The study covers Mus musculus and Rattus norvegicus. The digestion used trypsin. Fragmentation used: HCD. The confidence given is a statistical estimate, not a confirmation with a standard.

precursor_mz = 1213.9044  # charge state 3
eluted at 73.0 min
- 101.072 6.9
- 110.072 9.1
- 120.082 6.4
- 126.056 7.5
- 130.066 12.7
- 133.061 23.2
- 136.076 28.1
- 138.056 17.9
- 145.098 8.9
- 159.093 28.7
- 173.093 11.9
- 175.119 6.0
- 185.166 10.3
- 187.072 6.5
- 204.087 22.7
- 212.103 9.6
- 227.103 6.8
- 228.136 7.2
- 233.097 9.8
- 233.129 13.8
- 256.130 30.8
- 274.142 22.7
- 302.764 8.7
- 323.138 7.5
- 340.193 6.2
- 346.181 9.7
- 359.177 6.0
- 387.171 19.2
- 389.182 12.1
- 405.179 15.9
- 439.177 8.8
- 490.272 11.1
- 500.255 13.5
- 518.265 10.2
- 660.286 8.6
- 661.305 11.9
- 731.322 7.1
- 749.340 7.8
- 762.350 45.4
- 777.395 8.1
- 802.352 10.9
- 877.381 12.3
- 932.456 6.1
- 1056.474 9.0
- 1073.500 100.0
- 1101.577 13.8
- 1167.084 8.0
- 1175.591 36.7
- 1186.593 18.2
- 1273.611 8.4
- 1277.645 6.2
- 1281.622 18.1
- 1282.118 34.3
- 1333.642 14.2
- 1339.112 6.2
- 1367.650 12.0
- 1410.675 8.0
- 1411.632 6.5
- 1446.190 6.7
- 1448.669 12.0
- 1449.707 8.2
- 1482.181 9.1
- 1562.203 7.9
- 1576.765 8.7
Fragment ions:
mz,ion
1073.500,y(10)
762.350,y(7)
1175.591,y(20) 2+
1282.118,y(22) 2+ isotope
256.130,b(3)-H2O
159.093,imm. W
274.142,b(3)
387.171,b(4)-H2O
1186.593,y(11)
1281.622,y(22) 2+
405.179,b(4)
1333.642,y(12)
500.255,b(5)-H2O
877.381,y(8)
1448.669,y(13)
173.093,b(2)
661.305,y(6)
490.272,a(5)
802.352,b(8)-H2O
518.265,b(5)
233.097,TM internal
346.181,y(3)
212.103,NP internal
1056.474,y(10)-NH3
145.098,a(2)
1576.765,y(14)
660.286,b(6)-H2O
1167.084,y(20)-NH3 2+
1410.675,y(25) 2+
749.340,b(7)
731.322,b(7)-H2O
227.103,PE internal
1446.190,y(26) 2+
120.082,imm. F
175.119,y(1)
Rank 1: TATMLC(+57.02)AASGNPDPEITWFKDFLPVDTSNNNGR, high
PTMs: carbamidomethylation on C6
Monoisotopic mass: 3638.6770 Da
Mass error: +4.0 ppm
Bonds covered: 18 of 32
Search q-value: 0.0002
Observed mass: 3638.691 Da
Stretches of unproven order: T1-A2, C6-A7, S9-N11, P12-D13, P14-F19, P24-V25, S28-N30, N31-G32